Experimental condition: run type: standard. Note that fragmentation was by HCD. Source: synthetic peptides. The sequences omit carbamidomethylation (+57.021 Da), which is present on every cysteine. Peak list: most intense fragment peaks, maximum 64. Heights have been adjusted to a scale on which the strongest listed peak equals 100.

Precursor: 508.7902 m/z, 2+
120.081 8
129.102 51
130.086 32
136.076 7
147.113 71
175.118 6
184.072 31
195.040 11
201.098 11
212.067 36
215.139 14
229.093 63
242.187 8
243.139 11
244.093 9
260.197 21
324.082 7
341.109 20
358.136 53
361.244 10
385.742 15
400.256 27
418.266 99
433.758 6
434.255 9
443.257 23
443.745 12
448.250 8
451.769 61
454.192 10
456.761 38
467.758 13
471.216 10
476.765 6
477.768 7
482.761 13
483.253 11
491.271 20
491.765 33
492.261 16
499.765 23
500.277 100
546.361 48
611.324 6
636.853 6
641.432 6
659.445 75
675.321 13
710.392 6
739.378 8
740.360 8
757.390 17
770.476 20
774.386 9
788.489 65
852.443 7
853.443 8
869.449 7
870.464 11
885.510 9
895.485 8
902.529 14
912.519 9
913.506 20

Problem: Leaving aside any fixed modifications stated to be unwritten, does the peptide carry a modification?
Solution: None.

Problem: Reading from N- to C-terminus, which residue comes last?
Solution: That is lysine (K).

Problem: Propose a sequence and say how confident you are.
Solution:
* NNELKGTLK (confidence 99%)

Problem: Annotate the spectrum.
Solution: 129.102 y1-H2O, 130.086 y1-NH3, 147.113 y1, 201.098 a2, 212.067 b2-NH3, 215.139 int TL, 229.093 b2, 242.187 y2-H2O, 244.093 int NE, 260.197 y2, 341.109 b3-NH3, 358.136 b3, 361.244 y3, 385.742 y7-H2O²⁺, 400.256 y4-H2O, 418.266 y4, 443.257 y8-NH3²⁺, 451.769 y8²⁺, 454.192 b4-NH3, 471.216 b4, 500.277 prec-NH3²⁺, 546.361 y5, 641.432 y6-H2O, 659.445 y6, 739.378 b7-H2O, 740.360 b7-NH3, 757.390 b7, 770.476 y7-H2O, 788.489 y7, 853.443 b8-NH3, 870.464 b8, 885.510 y8-NH3, 902.529 y8

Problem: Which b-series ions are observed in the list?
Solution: b2, b3, b4, b7 and b8.

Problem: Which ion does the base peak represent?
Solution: The ion at m/z 500.277 is prec-NH3²⁺, corresponding to the whole peptide after loss of ammonia.

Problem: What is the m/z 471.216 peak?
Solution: That peak, m/z 471.216, is b4: the first 4 residues (NNEL), charge 1+.

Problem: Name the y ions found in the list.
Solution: y1, y2, y3, y4, y5, y6, y7 and y8.